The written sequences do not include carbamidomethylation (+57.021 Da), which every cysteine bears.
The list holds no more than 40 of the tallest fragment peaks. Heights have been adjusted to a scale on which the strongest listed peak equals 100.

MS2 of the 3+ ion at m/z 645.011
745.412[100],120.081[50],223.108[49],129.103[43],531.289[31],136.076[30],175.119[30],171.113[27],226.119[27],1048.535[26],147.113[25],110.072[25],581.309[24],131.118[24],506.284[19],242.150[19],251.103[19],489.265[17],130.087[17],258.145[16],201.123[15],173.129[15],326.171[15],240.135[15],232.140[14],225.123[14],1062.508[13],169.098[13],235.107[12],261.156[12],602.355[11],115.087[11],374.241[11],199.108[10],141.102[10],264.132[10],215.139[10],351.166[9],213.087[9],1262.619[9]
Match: SYAESPDIVLLPAAPPHR, probability 0.60
Identified fragments: 745.412 (y7), 223.108 (a2), 136.076 (immonium Y), 175.119 (y1), 110.072 (immonium H), 506.284 (y4), 251.103 (b2), 489.265 (y4-17), 326.171 (internal-PDI), 240.135 (internal-PAA)

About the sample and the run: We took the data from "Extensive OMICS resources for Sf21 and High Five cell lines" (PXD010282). Species listed for the study: Spodoptera frugiperda and Trichoplusia ni. Sample details: strain: Sf21; material: cells; extract: tryptic peptides, high pH reversed-phase prefractionated; method: MaxQuant Andromeda peak list, HCD FTMS. The proteins had been digested by trypsin. Peaks come from MaxQuant's processed lists, in which most multiply charged fragments are given as 1+.